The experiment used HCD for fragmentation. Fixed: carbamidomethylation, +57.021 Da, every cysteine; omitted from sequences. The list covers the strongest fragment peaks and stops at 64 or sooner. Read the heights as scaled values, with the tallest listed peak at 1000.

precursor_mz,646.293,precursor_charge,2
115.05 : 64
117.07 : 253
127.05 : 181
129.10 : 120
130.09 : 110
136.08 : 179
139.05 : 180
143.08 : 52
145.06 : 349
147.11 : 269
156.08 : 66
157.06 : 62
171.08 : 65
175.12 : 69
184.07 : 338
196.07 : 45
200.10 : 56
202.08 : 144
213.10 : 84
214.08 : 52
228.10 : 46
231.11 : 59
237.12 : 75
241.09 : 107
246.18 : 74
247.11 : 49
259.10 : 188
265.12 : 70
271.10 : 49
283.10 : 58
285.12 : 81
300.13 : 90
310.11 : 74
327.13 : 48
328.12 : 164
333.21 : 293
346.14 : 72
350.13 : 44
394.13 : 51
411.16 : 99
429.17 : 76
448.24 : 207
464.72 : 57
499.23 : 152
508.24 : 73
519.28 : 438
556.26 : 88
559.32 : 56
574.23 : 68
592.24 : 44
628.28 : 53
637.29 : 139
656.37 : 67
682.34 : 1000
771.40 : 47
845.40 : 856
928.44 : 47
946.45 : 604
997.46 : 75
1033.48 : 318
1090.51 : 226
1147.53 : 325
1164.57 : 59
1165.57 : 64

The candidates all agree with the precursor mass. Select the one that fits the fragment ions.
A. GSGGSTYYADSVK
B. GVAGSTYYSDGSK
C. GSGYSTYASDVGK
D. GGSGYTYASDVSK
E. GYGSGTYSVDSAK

Result: A, GSGGSTYYADSVK.

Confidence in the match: confident, 99%
Interpreted peaks: 682.34 = y6, 845.40 = y7, 946.45 = y8, 519.28 = y5, 145.06 = b2, 184.07 = b3-H2O, 1147.53 = y11, 1033.48 = y9, 333.21 = y3, 147.11 = y1, 117.07 = a2, 1090.51 = y10, 448.24 = y4, 259.10 = b4, 127.05 = b2-H2O, 136.08 = immonium Y, 328.12 = b5-H2O, 202.08 = b3, 637.29 = prec-H2O++, 129.10 = y1-H2O, 130.09 = y1-NH3, 241.09 = b4-H2O, 429.17 = b6-H2O, 237.12 = internal TY-CO, 246.18 = y2, 508.24 = y9-H2O++, 346.14 = b5, 265.12 = internal TY, 115.05 = internal GG, 231.11 = a4, 464.72 = y8-H2O++, 247.11 = internal TY-H2O, 327.13 = internal YY, 928.44 = y8-H2O, 350.13 = internal YAD, 592.24 = b7-H2O